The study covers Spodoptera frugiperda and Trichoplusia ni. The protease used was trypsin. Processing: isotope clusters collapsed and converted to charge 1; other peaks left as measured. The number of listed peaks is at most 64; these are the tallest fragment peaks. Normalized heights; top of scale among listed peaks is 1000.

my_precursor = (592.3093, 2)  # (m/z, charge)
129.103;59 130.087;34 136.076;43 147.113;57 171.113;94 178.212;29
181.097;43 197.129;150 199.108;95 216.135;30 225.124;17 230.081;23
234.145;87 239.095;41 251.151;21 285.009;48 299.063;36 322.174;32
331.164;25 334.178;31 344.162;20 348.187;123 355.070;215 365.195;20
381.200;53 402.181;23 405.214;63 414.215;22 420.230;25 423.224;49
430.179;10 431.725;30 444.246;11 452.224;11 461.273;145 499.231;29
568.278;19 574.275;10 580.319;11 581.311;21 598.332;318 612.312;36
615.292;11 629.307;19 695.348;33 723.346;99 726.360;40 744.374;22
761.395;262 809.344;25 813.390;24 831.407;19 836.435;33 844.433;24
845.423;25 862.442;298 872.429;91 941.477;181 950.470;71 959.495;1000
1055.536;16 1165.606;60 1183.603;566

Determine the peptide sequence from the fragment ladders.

Converting the precursor at m/z 592.3093 (2+) to neutral mass gives 1182.604 Da.

y ions: C-terminus first, starting mass water plus a proton (19.018):
y1 147.113: +128.095 = K
y2 234.145: +87.032 = S
y3 348.187: +114.042 = N
y4 461.273: +113.086 = L/I
y5 598.332: +137.059 = H
y6 761.395: +163.063 = Y
y7 862.442: +101.047 = T
y8 959.495: +97.053 = P
Whole peptide (MH+) minus the last y ion: 224.12 = an unread stretch

We read the b series from the N-terminus, starting from a proton (1.007):
b? 225.124: +224.117 = an unread stretch
b? 322.174: +97.050 = P
b? 423.224: +101.050 = T
b? 723.346: +300.122 = possibly H + Y, or N + W
b? 836.435: +113.089 = L/I
b? 950.470: +114.035 = N
What remains between the final b ion and the whole peptide (MH+, less water)? 215.13 = possibly K + S

Putting the steps together: <224.117>PTYHLNSK. This is not a full sequence. L = Leu or Ile.

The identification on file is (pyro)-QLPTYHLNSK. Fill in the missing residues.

224.117: (pyro)-QL, 224.116 by calculation
Whole peptide: calculated 1182.603 Da, measured 1182.604.

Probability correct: 99%
Matched peaks: 147.11 -> y1+, 234.15 -> y2+, 348.19 -> y3+, 461.27 -> y4+, 598.33 -> y5+, 761.40 -> y6+, 381.20 -> y6++, 862.44 -> y7+, 431.73 -> y7++, 959.50 -> y8+, 225.12 -> b2+, 322.17 -> b3+, 423.22 -> b4+, 723.35 -> b6+, 836.44 -> b7+, 950.47 -> b8+, 129.10 -> y1-H2O+, 130.09 -> y1-NH3+, 216.14 -> y2-H2O+, 331.16 -> y3-NH3+, 444.25 -> y4-NH3+, 580.32 -> y5-H2O+, 581.31 -> y5-NH3+, 744.37 -> y6-NH3+, 844.43 -> y7-H2O+, 845.42 -> y7-NH3+, 941.48 -> y8-H2O+, 405.21 -> b4-H2O+, 568.28 -> b5-H2O+, 197.13 -> a2+, 695.35 -> a6+, 1183.60 -> prec+, 171.11 -> internal-PT-CO, 181.10 -> internal-PT-H2O, 199.11 -> internal-PT, 251.15 -> internal-HL, 365.20 -> internal-HLN, 402.18 -> internal-TYH, 414.22 -> internal-YHL, 452.22 -> internal-HLNS, 499.23 -> internal-PTYH, 612.31 -> internal-PTYHL, 726.36 -> internal-PTYHLN, 136.08 -> Imm-Y